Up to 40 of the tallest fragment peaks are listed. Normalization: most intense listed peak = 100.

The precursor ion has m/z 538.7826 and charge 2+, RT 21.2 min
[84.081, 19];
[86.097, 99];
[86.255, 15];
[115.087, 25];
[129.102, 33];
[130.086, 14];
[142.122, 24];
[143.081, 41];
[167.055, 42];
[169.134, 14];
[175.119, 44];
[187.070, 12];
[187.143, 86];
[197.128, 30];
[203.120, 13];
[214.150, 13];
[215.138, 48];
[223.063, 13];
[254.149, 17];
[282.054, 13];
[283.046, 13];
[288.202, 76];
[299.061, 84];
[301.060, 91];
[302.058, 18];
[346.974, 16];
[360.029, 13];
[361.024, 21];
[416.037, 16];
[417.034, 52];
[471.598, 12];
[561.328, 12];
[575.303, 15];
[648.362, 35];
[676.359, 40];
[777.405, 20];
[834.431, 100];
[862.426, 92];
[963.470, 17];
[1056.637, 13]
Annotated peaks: y_1 +R (175.119), y_2 +L (288.202), y_6 (676.359), y_8 +GE (862.426), y_9 +T (963.470), b_2 +LT (215.138), b_2-H2O (197.128), b_3-H2O (254.149), a_2 (187.143), int GE (187.070), immonium L/I (86.097)
Best match: LTGETTADLR, probability 99%
PTMs: none
Formula: C44H77N13O18
Monoisotopic mass: 1075.5510 Da
Mass error: -0.3 ppm
Matched intensity: 41%
Bonds covered: 5 of 9
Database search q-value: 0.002
Protein's organism: Aspergillus brasiliensis
Measured neutral mass: 1075.551 Da
Order taken from the database: G3-E4, T5-D8

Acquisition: The sample derives from Aspergillus brasiliensis CBS 101740. Sample details: strain: CBS 101740; material: conidia; treatment: untreated control; dose: 0 J/cm2. Proteins were cut into peptides with trypsin. The experiment used Q Exactive HF as its mass spectrometer.